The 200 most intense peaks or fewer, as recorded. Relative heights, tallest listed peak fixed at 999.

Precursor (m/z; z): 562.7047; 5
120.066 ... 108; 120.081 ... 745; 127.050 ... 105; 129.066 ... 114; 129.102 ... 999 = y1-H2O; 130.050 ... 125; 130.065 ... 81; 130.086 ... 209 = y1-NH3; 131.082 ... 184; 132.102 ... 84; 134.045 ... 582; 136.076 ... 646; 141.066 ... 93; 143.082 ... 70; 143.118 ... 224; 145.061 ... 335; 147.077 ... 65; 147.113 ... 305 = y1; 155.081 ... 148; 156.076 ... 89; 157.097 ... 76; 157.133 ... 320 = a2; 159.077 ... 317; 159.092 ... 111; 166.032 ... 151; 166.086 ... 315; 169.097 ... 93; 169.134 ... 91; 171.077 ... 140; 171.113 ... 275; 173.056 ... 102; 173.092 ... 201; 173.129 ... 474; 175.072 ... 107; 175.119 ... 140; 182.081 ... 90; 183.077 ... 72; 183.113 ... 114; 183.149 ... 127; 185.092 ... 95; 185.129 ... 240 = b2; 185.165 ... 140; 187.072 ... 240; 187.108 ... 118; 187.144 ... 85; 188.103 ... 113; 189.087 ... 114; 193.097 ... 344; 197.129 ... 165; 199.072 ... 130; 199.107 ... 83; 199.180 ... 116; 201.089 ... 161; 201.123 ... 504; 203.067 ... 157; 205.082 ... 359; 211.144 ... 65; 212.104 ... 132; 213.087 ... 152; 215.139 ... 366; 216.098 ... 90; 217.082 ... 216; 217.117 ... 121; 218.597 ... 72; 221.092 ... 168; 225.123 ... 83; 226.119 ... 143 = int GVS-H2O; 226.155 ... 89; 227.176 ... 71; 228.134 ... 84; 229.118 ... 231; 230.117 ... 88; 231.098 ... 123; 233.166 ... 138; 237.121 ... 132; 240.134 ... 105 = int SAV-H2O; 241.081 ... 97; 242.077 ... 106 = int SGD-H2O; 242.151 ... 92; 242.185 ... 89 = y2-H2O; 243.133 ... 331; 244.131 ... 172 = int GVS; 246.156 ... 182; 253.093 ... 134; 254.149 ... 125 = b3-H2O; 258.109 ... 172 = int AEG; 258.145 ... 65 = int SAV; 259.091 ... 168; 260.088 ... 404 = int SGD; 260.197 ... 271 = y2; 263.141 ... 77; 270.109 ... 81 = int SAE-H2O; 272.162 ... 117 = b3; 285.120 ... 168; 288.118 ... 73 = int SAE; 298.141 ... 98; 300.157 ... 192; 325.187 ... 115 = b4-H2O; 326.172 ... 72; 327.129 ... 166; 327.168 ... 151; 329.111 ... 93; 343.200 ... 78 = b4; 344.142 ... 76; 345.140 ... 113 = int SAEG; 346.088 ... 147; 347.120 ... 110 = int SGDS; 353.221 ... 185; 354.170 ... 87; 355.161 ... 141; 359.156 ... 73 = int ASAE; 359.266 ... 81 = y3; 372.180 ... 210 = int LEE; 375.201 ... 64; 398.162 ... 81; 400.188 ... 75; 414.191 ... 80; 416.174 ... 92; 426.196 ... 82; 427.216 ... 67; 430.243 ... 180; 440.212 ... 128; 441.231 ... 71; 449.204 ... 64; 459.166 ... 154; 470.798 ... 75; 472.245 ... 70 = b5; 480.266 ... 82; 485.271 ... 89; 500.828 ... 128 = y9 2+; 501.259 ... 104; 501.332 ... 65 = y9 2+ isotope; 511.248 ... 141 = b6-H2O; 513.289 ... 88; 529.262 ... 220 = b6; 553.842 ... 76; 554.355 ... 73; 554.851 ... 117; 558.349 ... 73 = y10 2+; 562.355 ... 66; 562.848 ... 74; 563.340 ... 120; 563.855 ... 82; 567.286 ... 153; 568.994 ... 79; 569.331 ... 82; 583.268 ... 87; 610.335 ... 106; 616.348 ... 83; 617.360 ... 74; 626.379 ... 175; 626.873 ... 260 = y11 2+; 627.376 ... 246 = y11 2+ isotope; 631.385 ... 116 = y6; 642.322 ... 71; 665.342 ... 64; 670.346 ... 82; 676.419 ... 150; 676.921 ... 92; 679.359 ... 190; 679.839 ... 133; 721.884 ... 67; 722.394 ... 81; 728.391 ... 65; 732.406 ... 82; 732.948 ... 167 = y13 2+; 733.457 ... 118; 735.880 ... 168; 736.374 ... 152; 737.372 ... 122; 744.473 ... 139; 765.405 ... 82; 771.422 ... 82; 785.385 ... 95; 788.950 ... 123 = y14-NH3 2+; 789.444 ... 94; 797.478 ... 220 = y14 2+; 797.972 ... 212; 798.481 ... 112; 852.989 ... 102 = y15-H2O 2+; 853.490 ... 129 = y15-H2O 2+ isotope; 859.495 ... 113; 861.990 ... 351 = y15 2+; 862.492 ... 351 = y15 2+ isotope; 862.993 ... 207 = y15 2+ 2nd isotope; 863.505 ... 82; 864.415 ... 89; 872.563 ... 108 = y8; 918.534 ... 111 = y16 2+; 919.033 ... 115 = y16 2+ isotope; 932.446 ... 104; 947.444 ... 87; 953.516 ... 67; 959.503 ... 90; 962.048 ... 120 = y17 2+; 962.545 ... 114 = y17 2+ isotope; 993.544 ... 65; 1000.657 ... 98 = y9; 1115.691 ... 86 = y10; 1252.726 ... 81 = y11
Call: IASAEGVSGDSLEELVHDKKINSAVLK
Probability correct: 99%
Calculated mass: 2808.4869 Da | Explained intensity: 29% | Backbone bonds with an ion: 18 of 26

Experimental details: The sample: organism: Alternaria alternata; material: resting conidia. Protein digestion was performed with trypsin. The peptides were measured on Q Exactive.